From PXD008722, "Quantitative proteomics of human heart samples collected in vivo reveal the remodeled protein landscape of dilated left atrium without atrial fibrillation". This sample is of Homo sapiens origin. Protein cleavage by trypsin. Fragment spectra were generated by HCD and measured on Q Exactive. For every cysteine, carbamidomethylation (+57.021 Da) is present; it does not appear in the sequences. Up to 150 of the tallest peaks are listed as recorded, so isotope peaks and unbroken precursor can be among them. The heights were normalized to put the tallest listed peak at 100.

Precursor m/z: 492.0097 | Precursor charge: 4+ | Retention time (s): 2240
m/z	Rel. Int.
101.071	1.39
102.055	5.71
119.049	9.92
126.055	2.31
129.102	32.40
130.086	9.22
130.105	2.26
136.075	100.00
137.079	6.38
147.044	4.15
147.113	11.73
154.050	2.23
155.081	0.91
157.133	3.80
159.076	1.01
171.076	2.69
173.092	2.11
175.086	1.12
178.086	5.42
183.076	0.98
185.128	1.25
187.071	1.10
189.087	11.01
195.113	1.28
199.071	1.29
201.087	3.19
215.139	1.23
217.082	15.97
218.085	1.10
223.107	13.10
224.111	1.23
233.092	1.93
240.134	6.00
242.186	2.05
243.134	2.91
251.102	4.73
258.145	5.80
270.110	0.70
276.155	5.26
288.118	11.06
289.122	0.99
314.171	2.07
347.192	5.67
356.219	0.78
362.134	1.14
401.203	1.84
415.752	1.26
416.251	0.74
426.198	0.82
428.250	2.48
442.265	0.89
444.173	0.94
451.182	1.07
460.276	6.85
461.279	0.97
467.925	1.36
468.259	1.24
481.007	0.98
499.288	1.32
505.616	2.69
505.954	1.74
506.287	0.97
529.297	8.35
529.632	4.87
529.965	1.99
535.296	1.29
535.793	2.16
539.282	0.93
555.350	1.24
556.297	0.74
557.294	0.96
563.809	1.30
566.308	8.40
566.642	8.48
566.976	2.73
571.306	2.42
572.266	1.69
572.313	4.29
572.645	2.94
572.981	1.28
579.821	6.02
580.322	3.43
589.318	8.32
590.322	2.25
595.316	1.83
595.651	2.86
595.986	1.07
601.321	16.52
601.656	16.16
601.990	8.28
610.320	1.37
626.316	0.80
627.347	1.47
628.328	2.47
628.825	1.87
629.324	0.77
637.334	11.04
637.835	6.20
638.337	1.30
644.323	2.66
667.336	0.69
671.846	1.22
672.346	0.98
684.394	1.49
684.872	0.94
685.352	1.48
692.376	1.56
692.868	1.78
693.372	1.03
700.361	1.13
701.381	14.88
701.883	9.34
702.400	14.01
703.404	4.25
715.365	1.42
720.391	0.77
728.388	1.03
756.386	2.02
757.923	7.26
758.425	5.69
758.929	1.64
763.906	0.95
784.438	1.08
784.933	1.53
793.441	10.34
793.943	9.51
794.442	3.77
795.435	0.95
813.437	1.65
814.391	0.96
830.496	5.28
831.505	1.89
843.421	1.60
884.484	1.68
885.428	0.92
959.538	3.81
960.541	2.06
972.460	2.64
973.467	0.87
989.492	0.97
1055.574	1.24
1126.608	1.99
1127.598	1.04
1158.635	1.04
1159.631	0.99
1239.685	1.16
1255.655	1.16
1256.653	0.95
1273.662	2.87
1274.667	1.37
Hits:
1. YSEALKDAQEKLELAEK, probability 99%
Modifications: none
Elemental formula: C86H141N21O31
Matched intensity: 83%
Bond coverage: 15 of 16
Neutral mass: 1964.010 Da
Residues whose order the peaks leave open: A8-Q9
Peak identities: 136.075 immonium Y | 129.102 y1-H2O | 601.321 y16+++ | 601.656 y16+++ isotope | 217.082 SE internal | 701.381 y12++ | 702.400 y6 | 223.107 a2 | 147.113 y1 | 288.118 SEA internal | 637.334 y11++ | 189.087 SE-CO internal | 793.441 y14++ | 793.943 y14++ isotope | 701.883 y12++ isotope | 130.086 y1-NH3 | 529.297 y14+++ | 589.318 y5 | 601.990 y16+++ 2nd isotope | 757.923 y13++ | 460.276 y4 | 137.079 immonium Y isotope | 637.835 y11++ isotope | 579.821 y10++ | 258.145 y2-H2O | 102.055 immonium E | 758.425 y13++ isotope | 347.192 y3 | 830.496 y7 | 276.155 y2 | 529.632 y14+++ isotope | 251.102 b2 | 572.313 y15+++ | 703.404 y6 isotope | 959.538 y8 | 157.133 AL-CO internal | 794.442 y14++ 2nd isotope | 580.322 y10++ isotope | 201.087 EA internal | 572.645 y15+++ isotope | 243.134 LE internal | 1273.662 y11 | 505.616 y13+++ | 428.250 ALKD internal | 628.328 y11-H2O++ | 571.306 y5-H2O | 130.105 y1-H2O isotope | 590.322 y5 isotope | 535.793 y9-NH3++ | 173.092 EA-CO internal | 314.171 EAL internal | 960.541 y8 isotope | 242.186 LK internal | 529.965 y14+++ 2nd isotope | 233.092 b2-H2O | 831.505 y7 isotope | 628.825 y11-H2O++ isotope | 401.203 SEAL internal | 692.868 y12-NH3++ | 505.954 y13+++ isotope | 758.929 y13++ 2nd isotope | 692.376 y12-H2O++ | 784.933 y14-NH3++ | 684.394 y6-H2O | 101.071 immonium Q | 1274.667 y11 isotope | 467.925 y12+++ | 499.288 QEKL internal | 638.337 y11++ 2nd isotope | 535.296 y9-H2O++ | 199.071 SE-H2O internal | 572.981 y15+++ 2nd isotope | 415.752 y7++ | 185.128 AL internal | 468.259 y12+++ isotope | 215.139 LE-CO internal | 224.111 a2 isotope | 1255.655 y11-H2O | 362.134 b3-H2O | 218.085 SE internal isotope | 187.071 DA internal | 784.438 y14-H2O++ | 451.182 b4 | 1158.635 y10 | 693.372 y12-NH3++ isotope | 159.076 DA-CO internal | 289.122 SEA internal isotope | 1159.631 y10 isotope | 183.076 EA-H2O internal | 506.287 y13+++ 2nd isotope | 461.279 y4 isotope | 1256.653 y11-H2O isotope | 444.173 DAQE internal | 442.265 y4-H2O | 356.219 LEL internal | 629.324 y11-H2O++ 2nd isotope | 416.251 y7++ isotope | 270.110 SEA-H2O internal